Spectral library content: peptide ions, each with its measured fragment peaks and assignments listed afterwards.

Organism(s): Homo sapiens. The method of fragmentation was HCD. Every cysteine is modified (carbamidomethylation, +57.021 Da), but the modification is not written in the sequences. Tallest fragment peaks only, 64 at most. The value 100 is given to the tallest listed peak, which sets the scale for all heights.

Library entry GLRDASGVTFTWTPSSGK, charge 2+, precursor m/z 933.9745
110.072; 4%
120.081; 6% (imm F)
129.102; 8% (y1-H2O)
130.065; 9%
130.086; 4% (y1-NH3)
136.076; 4%
147.113; 6% (y1)
159.092; 12% (imm W)
175.119; 4%
204.135; 10% (y2)
233.560; 2%
254.114; 4%
273.156; 2% (y3-H2O)
291.167; 16% (y3)
324.167; 3%
327.204; 4%
329.146; 3% (int PSSG)
333.193; 3%
345.225; 3%
369.141; 2%
378.199; 6% (y4)
442.242; 3% (b4)
457.241; 11% (y5-H2O)
468.209; 3%
475.252; 100% (y5)
532.275; 3%
544.280; 3% (b11-H2O(2+))
553.285; 3% (b11(2+))
558.291; 3% (y6-H2O)
576.300; 24% (y6)
586.333; 3%
600.310; 3% (b6)
637.319; 4% (b12-H2O(2+))
728.403; 3% (a8)
756.401; 12% (b8)
762.378; 9% (y7)
840.438; 2%
857.449; 8% (b9)
863.427; 11% (y8)
911.959; 7%
915.961; 3%
916.460; 7%
924.965; 17% (precursor-H2O(2+))
956.525; 3%
976.521; 4% (a10)
1004.517; 12% (b10)
1010.496; 4% (y9)
1061.543; 4%
1077.572; 5% (a11)
1087.556; 6% (b11-H2O)
1105.565; 20% (b11)
1111.546; 7% (y10)
1245.626; 3%
1247.620; 3%
1263.646; 17% (a12)
1291.646; 20% (b12)
1299.663; 3%
1347.682; 3%
1348.670; 20%
1364.699; 24% (a13)
1374.680; 17% (b13-H2O)
1392.695; 53% (b13)
1533.748; 3%
1576.775; 4% (b15)
Assignment confidence: high, 99%

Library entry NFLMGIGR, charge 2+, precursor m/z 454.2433
120.073; 2%
120.081; 25% (imm F)
129.067; 1%
129.103; 1%
130.065; 8%
147.114; 1%
158.094; 2% (y1-NH3)
169.061; 4%
169.134; 1%
172.076; 2%
172.109; 1%
175.086; 7%
175.119; 6% (y1)
186.087; 4%
189.103; 1%
215.113; 5% (y2-NH3)
217.097; 14%
217.137; 1% (int LM-CO)
219.114; 1%
232.140; 5% (y2)
233.164; 4% (int FL-CO)
234.123; 69% (a2)
245.093; 3% (b2-NH3)
245.133; 2% (int LM)
261.161; 2% (int FL)
262.118; 21% (b2)
271.146; 3%
294.181; 4%
302.153; 4% (int LMG)
313.156; 1%
316.165; 6%
318.182; 3%
330.182; 2%
341.151; 2%
345.226; 3% (y3)
357.192; 5% (b3-H2O)
358.173; 5% (b3-NH3)
367.210; 2%
375.202; 26% (b3)
385.219; 2% (y4-NH3)
402.248; 38% (y4)
402.716; 3%
407.266; 3%
437.218; 3%
465.953; 3%
506.328; 2%
516.256; 2% (y5-NH3)
533.286; 83% (y5)
535.284; 3%
629.343; 2% (y6-NH3)
646.369; 100% (y6)
653.400; 4%
656.353; 1%
724.438; 9%
793.437; 3% (y7)
803.421; 21%
Assignment confidence: high, 99%

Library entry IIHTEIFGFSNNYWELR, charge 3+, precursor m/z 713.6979
110.072; 13% (imm H)
120.082; 100% (imm F)
136.076; 14% (imm Y)
158.094; 3% (y1-NH3)
159.093; 7% (imm W)
175.120; 23% (y1)
177.103; 9% (int FG-CO)
199.181; 3% (a2)
202.084; 8% (int SN)
205.099; 4% (int FG)
227.177; 3% (b2)
229.094; 3% (int NN)
231.100; 3% (int TE)
239.115; 7% (int HT)
251.152; 3% (int IH)
271.177; 3% (y2-NH3)
288.205; 44% (y2)
292.132; 3% (int GFS)
299.101; 8%
316.129; 3% (int WE)
364.237; 18% (b3)
368.158; 3% (int HTE)
417.248; 41% (y3)
442.757; 3%
456.252; 3% (b8(2+))
465.284; 11% (b4)
480.724; 3%
481.242; 12% (int IHTE)
524.232; 8%
576.317; 10% (b5-H2O)
586.302; 5% (y4-NH3)
594.327; 42% (b5)
603.328; 95% (y4)
627.299; 3%
632.633; 3%
633.292; 3%
685.355; 4%
689.400; 10% (b6-H2O)
702.022; 3%
707.411; 32% (b6)
708.310; 3%
741.394; 3%
760.900; 3%
766.390; 51% (y5)
798.419; 9%
836.474; 3% (b7-H2O)
854.486; 13% (b7)
863.413; 8% (y6-NH3)
864.406; 3%
880.436; 32% (y6)
894.490; 4%
911.502; 38% (b8)
977.457; 11% (y7-NH3)
994.477; 26% (y7)
1030.584; 3% (a9)
1047.463; 4%
1058.572; 12% (b9)
1064.483; 25% (y8-NH3)
1081.516; 29% (y8)
1145.607; 4% (b10)
1268.565; 9% (y10-NH3)
1269.588; 3%
1286.589; 3%
2153.495; 3%
Assignment confidence: high, 99%

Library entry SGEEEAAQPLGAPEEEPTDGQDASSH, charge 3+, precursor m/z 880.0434
110.072; 4% (imm H)
141.972; 2%
145.062; 3% (b2)
156.078; 22% (y1)
171.113; 3% (int LG)
183.151; 5%
187.073; 4% (int GE)
199.109; 13% (int PT)
227.104; 27% (int PE)
241.083; 6% (int EE-H2O)
243.110; 8% (y2)
259.094; 14% (int EE)
268.167; 16% (int PLG)
311.210; 13%
330.137; 18% (y3)
339.205; 22% (int QPL)
356.146; 30% (int PEE)
378.234; 4%
379.199; 5%
385.137; 5% (b4-H2O)
401.180; 5% (y4)
485.190; 44% (int PEEE)
498.707; 6% (y10-H2O(2+))
507.712; 70% (y10(2+))
509.207; 4%
514.182; 6% (b5-H2O)
516.204; 15% (y5)
532.194; 5% (b5)
567.209; 6%
585.218; 7% (b6-H2O)
603.227; 14% (b6)
613.255; 5%
614.242; 4% (int PTDGQD)
656.255; 17% (b7-H2O)
674.266; 21% (b7)
675.261; 4%
694.340; 5%
701.293; 24% (y7)
740.801; 6% (y14-H2O(2+))
741.300; 13% (y14-NH3(2+))
749.804; 69% (y14(2+))
756.140; 4%
784.309; 4% (b8-H2O)
785.310; 7%
785.825; 6%
786.294; 5%
802.323; 25% (b8)
816.317; 15% (y8)
823.388; 21%
909.899; 7% (y18-H2O(2+))
917.364; 13% (y9)
918.907; 46% (y18(2+))
974.405; 5%
996.409; 8% (y10-H2O)
1012.472; 7% (b10)
1014.416; 100% (y10)
1069.495; 8% (b11)
1125.457; 5% (y11-H2O)
1140.524; 25% (b12)
1141.513; 7%
1143.472; 13% (y11)
1223.847; 4%
1272.502; 5% (y12)
1498.600; 20% (y14)
Assignment confidence: high, 99%

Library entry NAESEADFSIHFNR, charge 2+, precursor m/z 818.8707
110.071; 43% (imm H)
120.081; 47% (imm F)
129.102; 10%
136.076; 9%
147.112; 6%
158.092; 17% (a2)
175.119; 8% (y1)
186.087; 21% (b2)
201.086; 18% (int AE)
217.081; 9% (int ES)
231.113; 8%
235.118; 7%
240.133; 9%
249.121; 6%
277.117; 6%
289.162; 8% (y2)
298.102; 6% (b3-NH3)
304.176; 24%
313.025; 6%
315.128; 19% (b3)
322.187; 100%
339.202; 8%
380.191; 16%
400.723; 7%
408.224; 6%
409.730; 6%
436.227; 44% (y3)
445.748; 7%
460.738; 6% (y7(2+))
479.261; 8%
490.277; 22%
497.267; 7%
561.312; 40%
568.316; 6%
573.288; 67% (y4)
595.331; 6%
618.298; 6% (y10(2+))
632.387; 9%
660.383; 54%
661.810; 16% (y11(2+))
686.254; 5%
686.375; 25% (y5)
704.404; 6%
726.328; 8% (y12(2+))
729.398; 46%
747.409; 27%
756.381; 7% (y6-NH3)
768.418; 9%
773.401; 37% (y6)
790.455; 15%
800.439; 77%
810.351; 8% (precursor-NH3(2+))
889.487; 22%
920.471; 52% (y7)
953.975; 6%
960.525; 17%
1035.500; 29% (y8)
1089.549; 9%
1106.530; 40% (y9)
1108.557; 8%
1235.574; 23% (y10)
1303.503; 7%
1322.618; 45% (y11)
1451.645; 9% (y12)
Assignment confidence: high, 99%